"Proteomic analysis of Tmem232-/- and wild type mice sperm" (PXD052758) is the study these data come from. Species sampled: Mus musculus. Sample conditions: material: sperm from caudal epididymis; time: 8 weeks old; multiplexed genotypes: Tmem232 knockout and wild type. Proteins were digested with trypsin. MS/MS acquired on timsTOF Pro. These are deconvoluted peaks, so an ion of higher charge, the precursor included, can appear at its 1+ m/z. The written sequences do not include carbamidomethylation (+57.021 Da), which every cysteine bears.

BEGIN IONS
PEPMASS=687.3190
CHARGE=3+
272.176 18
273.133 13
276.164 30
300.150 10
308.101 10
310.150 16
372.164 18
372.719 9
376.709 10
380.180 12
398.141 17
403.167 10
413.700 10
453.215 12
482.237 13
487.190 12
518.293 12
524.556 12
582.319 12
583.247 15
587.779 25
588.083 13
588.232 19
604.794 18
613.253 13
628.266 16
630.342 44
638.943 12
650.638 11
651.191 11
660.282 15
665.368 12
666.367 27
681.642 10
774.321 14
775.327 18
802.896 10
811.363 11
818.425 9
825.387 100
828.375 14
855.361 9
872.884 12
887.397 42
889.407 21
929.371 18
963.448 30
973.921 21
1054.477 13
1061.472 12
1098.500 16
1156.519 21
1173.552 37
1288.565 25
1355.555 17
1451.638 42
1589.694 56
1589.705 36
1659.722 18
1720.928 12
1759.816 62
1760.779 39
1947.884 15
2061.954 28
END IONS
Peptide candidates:
1. IWTAHYDPNHCFIETR | firm, 99%
Modified residues: only the fixed ones
Elemental formula: C93H130N26O26S
Theoretical neutral mass: 2058.9370 Da
Mass error: -0.9 ppm
Intensity explained: 39%
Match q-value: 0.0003
Protein: Alpha-1,3/1,6-mannosyltransferase ALG2 (Alg2, Q9DBE8)
Order not fixed by the main ion series: A4-H5, P8-N9, T15-R16
Annotation:
* 825.39 = y6
* 887.40 = b7
* 1451.64 = y11
* 1760.78 = y14
* 1173.55 = y9
* 276.16 = y2
* 1288.57 = y10
* 973.92 = y15++
* 1156.52 = y9-NH3
* 272.18 = a2
* 372.16 = int AHY
* 1659.72 = y13
* 310.15 = int TAH
* 1098.50 = b9
* 828.38 = b13++
* 518.29 = y4
* 665.37 = y5
* 487.19 = int AHYD
* 681.64 = prec-NH3+++